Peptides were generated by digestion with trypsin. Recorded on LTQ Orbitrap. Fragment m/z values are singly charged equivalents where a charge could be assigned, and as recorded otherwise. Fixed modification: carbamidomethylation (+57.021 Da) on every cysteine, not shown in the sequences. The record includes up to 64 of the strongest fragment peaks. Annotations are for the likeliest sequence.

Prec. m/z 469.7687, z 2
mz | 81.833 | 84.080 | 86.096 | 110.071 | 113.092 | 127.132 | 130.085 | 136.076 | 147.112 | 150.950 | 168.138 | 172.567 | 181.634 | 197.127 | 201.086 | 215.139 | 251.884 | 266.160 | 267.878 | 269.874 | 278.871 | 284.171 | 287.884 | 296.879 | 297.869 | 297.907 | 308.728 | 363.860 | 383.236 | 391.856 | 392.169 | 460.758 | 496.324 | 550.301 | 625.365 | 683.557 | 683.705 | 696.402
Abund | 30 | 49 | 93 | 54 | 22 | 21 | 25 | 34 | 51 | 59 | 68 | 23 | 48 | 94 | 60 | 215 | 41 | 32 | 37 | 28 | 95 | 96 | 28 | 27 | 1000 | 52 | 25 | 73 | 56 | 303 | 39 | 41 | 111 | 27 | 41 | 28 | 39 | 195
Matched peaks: 147.112 is y1 +K | 284.171 is y2 +H | 383.236 is y3 +V | 496.324 is y4 +I | 625.365 is y5 +E | 696.402 is y6 +A | 130.085 is y1-17 | 266.160 is y2-18 | 215.139 is a2 | 460.758 is precursor-18^2+ | 84.080 is imm. K-17 | 86.096 is imm. L/I | 110.071 is imm. H
Suggested sequence: EIAEIVHK
Estimated probability: 99%
Next best: none
Mods: none
Error: -0.5 ppm
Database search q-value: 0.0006
Protein's organism: Treponema denticola
Observed mass: 937.523 Da
Order not shown by the fragments: E1-I2